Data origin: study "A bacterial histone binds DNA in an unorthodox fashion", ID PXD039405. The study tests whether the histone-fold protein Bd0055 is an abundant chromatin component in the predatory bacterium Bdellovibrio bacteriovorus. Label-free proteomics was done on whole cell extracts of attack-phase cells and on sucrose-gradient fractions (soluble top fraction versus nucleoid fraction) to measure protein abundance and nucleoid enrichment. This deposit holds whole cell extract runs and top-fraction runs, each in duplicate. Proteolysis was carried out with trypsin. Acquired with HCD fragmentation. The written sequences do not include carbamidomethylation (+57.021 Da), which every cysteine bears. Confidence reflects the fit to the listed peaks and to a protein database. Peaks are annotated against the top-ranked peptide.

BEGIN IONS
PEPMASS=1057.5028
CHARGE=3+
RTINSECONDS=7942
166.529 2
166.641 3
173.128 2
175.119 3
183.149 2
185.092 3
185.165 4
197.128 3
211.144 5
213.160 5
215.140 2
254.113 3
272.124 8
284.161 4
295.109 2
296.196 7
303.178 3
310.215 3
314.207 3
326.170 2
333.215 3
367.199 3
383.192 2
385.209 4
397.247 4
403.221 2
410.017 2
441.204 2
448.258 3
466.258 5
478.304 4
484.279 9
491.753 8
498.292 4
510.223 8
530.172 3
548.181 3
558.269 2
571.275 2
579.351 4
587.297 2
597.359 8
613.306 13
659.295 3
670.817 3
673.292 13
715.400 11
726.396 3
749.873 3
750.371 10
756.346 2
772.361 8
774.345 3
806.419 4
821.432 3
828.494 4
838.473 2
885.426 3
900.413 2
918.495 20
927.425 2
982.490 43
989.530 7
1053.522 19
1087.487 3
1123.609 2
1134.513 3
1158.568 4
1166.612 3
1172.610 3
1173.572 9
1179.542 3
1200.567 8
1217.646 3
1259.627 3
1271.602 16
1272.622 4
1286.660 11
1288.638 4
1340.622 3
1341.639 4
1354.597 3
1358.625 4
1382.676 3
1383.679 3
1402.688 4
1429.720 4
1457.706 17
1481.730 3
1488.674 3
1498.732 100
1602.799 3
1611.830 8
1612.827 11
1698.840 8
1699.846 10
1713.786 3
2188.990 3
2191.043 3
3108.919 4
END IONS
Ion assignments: 197.13 b2-H2O; 215.14 b2; 326.17 b3-H2O; 491.75 y8++; 510.22 y4; 670.82 b12-H2O++; 673.29 y5; 772.36 y6; 885.43 y7; 918.50 y8-CH4SO; 982.49 y8; 989.53 y9-CH4SO; 1053.52 y9; 1087.49 b9; 1134.51 b21-H2O++; 1166.61 y10; 1200.57 b10; 1217.65 y11-CH4SO; 1271.60 b11; 1340.62 b12-H2O; 1341.64 b12-NH3; 1358.63 b12; 1382.68 y12; 1383.68 y12 M+1; 1429.72 a13; 1457.71 b13; 1713.79 y15; 2188.99 b20
First choice: ITEEDVDRELASVSDETDLAPLVYTM(ox)DK
P(correct): 0.99
Runners-up: n/a
Theoretical neutral mass: 3169.4860 Da; Bonds covered: 14 of 27; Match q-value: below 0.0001; Measured neutral mass: 3169.487 Da; Order not shown by the fragments: I1-T2, E3-E9, S14-E16, T17-D18, T25-K28